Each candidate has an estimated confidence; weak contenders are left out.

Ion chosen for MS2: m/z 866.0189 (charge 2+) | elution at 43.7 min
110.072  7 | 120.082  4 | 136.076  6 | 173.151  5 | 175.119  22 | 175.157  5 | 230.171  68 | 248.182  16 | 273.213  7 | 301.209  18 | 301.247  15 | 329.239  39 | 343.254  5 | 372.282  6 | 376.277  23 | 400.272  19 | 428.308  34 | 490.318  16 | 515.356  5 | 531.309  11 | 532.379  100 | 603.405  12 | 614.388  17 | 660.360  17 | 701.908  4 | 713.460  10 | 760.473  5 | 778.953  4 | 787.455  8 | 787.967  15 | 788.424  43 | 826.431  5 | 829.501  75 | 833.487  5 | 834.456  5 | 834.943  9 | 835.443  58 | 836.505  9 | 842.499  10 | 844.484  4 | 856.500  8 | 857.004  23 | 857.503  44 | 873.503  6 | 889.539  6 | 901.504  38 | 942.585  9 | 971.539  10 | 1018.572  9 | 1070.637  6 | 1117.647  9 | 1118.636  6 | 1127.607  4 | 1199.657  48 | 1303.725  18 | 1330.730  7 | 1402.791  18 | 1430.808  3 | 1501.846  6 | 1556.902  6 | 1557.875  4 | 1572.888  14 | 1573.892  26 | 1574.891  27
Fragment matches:
y(1)	175.119
y(2)	532.379
y(5)	889.539
y(6)	1018.572
y(7)	1117.647
y(8)	1303.725
y(9)	1402.791
y(9) 2+	701.908
b(1)	329.239
b(2)	428.308
b(3)	614.388
b(4)	713.460
b(5)	842.499
b(6)	971.539
b(8)	1199.657
b(9)	1556.902
b(9) 2+	778.953
y(2)-NH3	515.356
a(1)	301.247
parent-H2O 2+	857.004
parent-NH3 2+	857.503
whole tag	230.171
Proposed peptide: (+229.16)-VVWVEELDK(+229.16)R
ID confidence: 50%
Close rivals: (+229.16)-VVWVEEIDK(+229.16)R [50%]
Measured neutral mass: 1730.023 Da

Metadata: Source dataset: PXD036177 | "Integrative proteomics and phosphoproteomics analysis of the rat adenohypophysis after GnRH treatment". Sample organism: Rattus norvegicus. Recorded for this sample: material: adenohypophysis; multiplexed conditions: negative control and GnRH (gonadorelin) treated. The protein sample was treated with trypsin for digestion. Spectra were acquired by HCD fragmentation; the instrument was Q Exactive HF.